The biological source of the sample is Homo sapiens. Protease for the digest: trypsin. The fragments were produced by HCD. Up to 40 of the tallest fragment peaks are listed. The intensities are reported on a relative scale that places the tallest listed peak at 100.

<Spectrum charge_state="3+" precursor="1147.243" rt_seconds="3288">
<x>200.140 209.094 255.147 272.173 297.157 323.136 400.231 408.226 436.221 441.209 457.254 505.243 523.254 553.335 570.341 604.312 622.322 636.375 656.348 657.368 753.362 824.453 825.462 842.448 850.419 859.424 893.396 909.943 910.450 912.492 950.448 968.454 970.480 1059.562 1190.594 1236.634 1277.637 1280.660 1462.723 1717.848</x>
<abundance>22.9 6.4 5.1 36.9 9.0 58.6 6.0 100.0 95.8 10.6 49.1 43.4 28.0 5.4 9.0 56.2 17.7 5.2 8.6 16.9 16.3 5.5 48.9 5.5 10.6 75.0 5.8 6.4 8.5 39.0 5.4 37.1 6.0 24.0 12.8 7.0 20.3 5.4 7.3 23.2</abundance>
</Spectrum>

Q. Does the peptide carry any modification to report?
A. Yes, this peptide has cyclisation to pyroglutamate on the N-terminus.

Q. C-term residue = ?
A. Residue: arginine (R).

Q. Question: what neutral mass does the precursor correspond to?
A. 3438.707 Da, the result of (m/z minus 1.00728) times 3.

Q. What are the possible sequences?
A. {"(-17.03)-QPNISVMQSPLVGVTSTPGTGQSMFSPASIGQPR": "99%"}

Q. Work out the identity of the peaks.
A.
209.09: b2
255.15: y2-NH3
272.17: y2
323.14: b3
400.23: y3
408.23: a4
436.22: b4
441.21: int. PGTGQ
457.25: y4
505.24: b5-H2O
523.25: b5
570.34: y5
604.31: b6-H2O
622.32: b6
657.37: y6
753.36: b7
825.46: y8
850.42: y17-H2O^2
859.42: y17^2
909.94: y18^2
910.45: y18^2 isotope
912.49: y9
950.45: b9-H2O
968.45: b9
1059.56: y10
1190.59: y11
1236.63: y25^2
1462.72: y14
1717.85: y17

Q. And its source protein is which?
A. Nucleoporin NUP35 (NUP35, Q8NFH5), residues 113 to 146.